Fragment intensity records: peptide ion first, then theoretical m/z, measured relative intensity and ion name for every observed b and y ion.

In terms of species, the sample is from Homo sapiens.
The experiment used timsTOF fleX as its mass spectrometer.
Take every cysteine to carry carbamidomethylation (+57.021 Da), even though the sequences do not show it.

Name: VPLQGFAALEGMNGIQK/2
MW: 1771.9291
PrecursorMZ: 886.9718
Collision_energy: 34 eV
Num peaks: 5
713.398 100 b7
747.382 37 y7
876.424 60 y8
897.519 74 b9
1026.562 22 b10

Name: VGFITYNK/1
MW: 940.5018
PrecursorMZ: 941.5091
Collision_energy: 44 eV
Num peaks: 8
304.166 27 b3
424.219 50 y3
518.297 62 b5
525.267 100 y4
638.351 42 y5
681.361 41 b6
785.419 73 y6
842.441 32 y7

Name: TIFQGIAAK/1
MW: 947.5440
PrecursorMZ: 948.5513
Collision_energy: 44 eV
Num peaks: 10
289.187 48 y3
362.207 69 b3
459.293 88 y5
547.287 75 b5
587.351 100 y6
660.372 76 b6
731.409 57 b7
734.420 54 y7
802.446 74 b8
847.504 71 y8

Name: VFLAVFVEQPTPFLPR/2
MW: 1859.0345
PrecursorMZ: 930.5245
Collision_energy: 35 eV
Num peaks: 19
247.144 23 b2
272.172 69 y2
360.228 79 b3
385.256 34 y3
431.265 40 b4
530.334 100 b5
629.377 45 y5
677.402 71 b6
776.471 35 b7
827.477 67 y7
905.513 29 b8
955.536 89 y8
1033.572 38 b9
1084.579 21 y9
1130.625 31 b10
1183.647 28 y10
1330.715 59 y11
1429.784 42 y12
1500.821 59 y13